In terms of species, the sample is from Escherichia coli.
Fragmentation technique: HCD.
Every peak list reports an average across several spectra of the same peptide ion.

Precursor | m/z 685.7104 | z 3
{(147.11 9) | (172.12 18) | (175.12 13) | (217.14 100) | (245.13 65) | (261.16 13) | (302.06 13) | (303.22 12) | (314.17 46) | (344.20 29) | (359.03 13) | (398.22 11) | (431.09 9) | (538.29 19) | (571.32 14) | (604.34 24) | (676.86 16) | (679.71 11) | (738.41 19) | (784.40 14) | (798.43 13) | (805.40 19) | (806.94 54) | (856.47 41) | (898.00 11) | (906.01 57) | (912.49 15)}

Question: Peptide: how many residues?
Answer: Residue count: 17.

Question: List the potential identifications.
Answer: MIVVHELAHLKEKEHNK
Match probability: 99%
Alternative assignments: none close

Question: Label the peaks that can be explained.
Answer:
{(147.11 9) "y1" | (172.12 18) "unassigned" | (175.12 13) "unassigned" | (217.14 100) "a2" | (245.13 65) "b2" | (261.16 13) "y2" | (302.06 13) "unassigned" | (303.22 12) "unassigned" | (314.17 46) "int(ELA)" | (344.20 29) "b3" | (359.03 13) "unassigned" | (398.22 11) "y3" | (431.09 9) "unassigned" | (538.29 19) "unassigned" | (571.32 14) "y14^3" | (604.34 24) "y15^3" | (676.86 16) "unassigned" | (679.71 11) "parent-H2O^3" | (738.41 19) "y12^2" | (784.40 14) "y6" | (798.43 13) "y13-NH3^2" | (805.40 19) "unassigned" | (806.94 54) "y13^2" | (856.47 41) "y14^2" | (898.00 11) "b15^2" | (906.01 57) "y15^2" | (912.49 15) "y7"}